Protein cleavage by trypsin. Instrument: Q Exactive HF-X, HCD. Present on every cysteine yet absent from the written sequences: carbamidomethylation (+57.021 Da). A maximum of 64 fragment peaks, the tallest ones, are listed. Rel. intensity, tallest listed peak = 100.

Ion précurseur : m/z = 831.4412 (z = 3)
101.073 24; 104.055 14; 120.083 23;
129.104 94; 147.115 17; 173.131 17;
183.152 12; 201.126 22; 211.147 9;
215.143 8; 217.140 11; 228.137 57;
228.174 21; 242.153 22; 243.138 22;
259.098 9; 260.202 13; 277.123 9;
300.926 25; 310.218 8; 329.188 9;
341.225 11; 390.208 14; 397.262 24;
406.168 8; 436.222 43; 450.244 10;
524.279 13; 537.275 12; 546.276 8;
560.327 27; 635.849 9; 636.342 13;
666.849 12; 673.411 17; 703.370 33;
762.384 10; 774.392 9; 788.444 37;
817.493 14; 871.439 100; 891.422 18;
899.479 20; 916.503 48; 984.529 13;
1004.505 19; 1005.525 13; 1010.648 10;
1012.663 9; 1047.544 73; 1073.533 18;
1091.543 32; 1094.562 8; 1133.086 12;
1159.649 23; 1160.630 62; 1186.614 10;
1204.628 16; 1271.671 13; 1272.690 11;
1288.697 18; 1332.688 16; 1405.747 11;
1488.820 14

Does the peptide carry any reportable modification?
Modifications to report: none.

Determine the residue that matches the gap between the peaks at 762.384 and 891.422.
The separation is 129.038, consistent with glutamate (E) at residue mass 129.043.

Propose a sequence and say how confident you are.
VKEEFEELSLQLMQDIYHLK 99%

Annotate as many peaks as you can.
101.073 Imm-Q
104.055 Imm-M
120.083 Imm-F
129.104 y1-H2O
147.115 y1
173.131 int LS-CO
201.126 int LS
211.147 b2-NH3
215.143 int EL-CO
228.174 b2
242.153 int LQ
243.138 int EL
259.098 int EE
260.202 y2
277.123 int EF
329.188 int SLQ
397.262 y3
406.168 int EEF
450.244 y7-NH3(2+)
524.279 y8(2+)
537.275 b9-H2O(2+)
546.276 b9(2+)
560.327 y4
635.849 y10-H2O(2+)
636.342 y10-NH3(2+)
666.849 b11(2+)
673.411 y5
762.384 b6
788.444 y6
891.422 b7
899.479 y7-NH3
916.503 y7
1004.505 b8
1047.544 y8
1073.533 b9-H2O
1091.543 b9
1133.086 y18(2+)
1160.630 y9
1186.614 b10-H2O
1204.628 b10
1271.671 y10-NH3
1288.697 y10
1332.688 b11
1488.820 y12

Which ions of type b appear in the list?
b2, b6, b7, b8, b9, b10 and b11.